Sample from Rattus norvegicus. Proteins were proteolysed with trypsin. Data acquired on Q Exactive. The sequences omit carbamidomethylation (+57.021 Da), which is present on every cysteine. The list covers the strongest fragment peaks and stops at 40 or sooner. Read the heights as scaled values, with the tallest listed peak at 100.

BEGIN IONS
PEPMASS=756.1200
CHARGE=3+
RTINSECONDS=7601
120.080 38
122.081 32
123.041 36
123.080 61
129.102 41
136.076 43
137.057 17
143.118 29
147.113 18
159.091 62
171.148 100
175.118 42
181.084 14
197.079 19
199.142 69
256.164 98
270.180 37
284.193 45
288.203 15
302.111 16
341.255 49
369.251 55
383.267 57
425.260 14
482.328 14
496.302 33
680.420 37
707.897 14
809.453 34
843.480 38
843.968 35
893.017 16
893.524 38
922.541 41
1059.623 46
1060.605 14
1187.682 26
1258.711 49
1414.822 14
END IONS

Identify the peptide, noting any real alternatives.
VVGLLVGTLGVAQHLEALAHLR - very likely

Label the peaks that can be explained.
175.118 (y1), 288.203 (y2), 425.260 (y3), 496.302 (y4), 680.420 (y6), 809.453 (y7), 922.541 (y8), 1059.623 (y9), 1187.682 (y10), 1258.711 (y11), 707.897 (y13++), 843.480 (y16++), 893.017 (y17++), 199.142 (b2), 256.164 (b3), 369.251 (b4), 482.328 (b5), 171.148 (a2), 341.255 (a4), 270.180 (internal VGL), 383.267 (internal VGLL)

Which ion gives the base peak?
m/z: 171.148 | Ion: a2 | Description: the first 2 residues (VV), charge 1+, minus CO

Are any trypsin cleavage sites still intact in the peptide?
It has none.

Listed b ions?
b2, b3, b4 and b5.

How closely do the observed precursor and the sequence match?
m/z calculated: 756.1180. Resulting error: +2.7 ppm.